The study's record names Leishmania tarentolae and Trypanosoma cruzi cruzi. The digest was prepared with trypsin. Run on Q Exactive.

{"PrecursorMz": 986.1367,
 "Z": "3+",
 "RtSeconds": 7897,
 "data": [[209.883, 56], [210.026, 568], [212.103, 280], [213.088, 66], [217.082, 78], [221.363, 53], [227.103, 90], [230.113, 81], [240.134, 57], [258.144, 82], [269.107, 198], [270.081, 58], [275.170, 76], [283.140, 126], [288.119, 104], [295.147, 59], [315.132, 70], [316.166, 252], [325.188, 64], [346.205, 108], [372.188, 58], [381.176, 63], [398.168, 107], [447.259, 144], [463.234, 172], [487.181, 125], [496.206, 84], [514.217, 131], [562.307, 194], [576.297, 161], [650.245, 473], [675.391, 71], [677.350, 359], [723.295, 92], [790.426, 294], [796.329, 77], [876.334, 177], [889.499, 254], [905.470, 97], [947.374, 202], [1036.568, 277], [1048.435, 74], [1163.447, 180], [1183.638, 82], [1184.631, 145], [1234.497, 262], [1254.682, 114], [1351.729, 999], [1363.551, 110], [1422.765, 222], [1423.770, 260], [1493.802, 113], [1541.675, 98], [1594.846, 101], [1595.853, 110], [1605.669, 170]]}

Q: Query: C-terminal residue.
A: K (lysine).

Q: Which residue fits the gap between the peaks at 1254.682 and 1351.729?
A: The difference is 97.047, which corresponds to proline (P), residue mass 97.053.

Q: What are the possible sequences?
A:
#1 HMAM[Oxidation]YPEATDAQTAAPAFFVLTETAQK - probable

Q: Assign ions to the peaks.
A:
- y12, 1351.729
- b5, 650.245
- y6, 677.350
- y7, 790.426
- int. QT-H2O, 212.103
- y9, 1036.568
- b11, 1234.497
- y13 M+1, 1423.770
- y8, 889.499
- int. PAF, 316.166
- y13, 1422.765
- b8, 947.374
- b2, 269.107
- int. PAFFV, 562.307
- b10, 1163.447
- b7, 876.334
- int. PAFF, 463.234
- b15, 1605.669
- y5, 576.297
- y4, 447.259
- int. PEATD, 514.217
- b4, 487.181
- y11, 1254.682
- y14, 1493.802
- y15 M+1, 1595.853
- y3, 346.205
- int. ATD, 288.119
- y15, 1594.846
- b15-CH4SO, 1541.675
- b13-H2O²⁺, 723.295
- int. PE, 227.103
- y2-NH3, 258.144
- y10, 1183.638
- int. QT, 230.113
- int. TD, 217.082
- y2, 275.170
- b9, 1048.435
- int. PAFFVL, 675.391
- int. DAQ, 315.132
- int. FF, 295.147
- int. AQTA, 372.188
- int. AAP, 240.134

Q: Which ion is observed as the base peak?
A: m/z 1351.729, ion y12, the last 12 residues (PAFFVLTETAQK), charge 1+.

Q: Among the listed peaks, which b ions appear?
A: b2, b4, b5, b7, b8, b9, b10, b11 and b15.

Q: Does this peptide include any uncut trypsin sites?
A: No.

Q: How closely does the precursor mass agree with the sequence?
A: The mass error is +3.4 ppm, as the calculated m/z is 986.1334.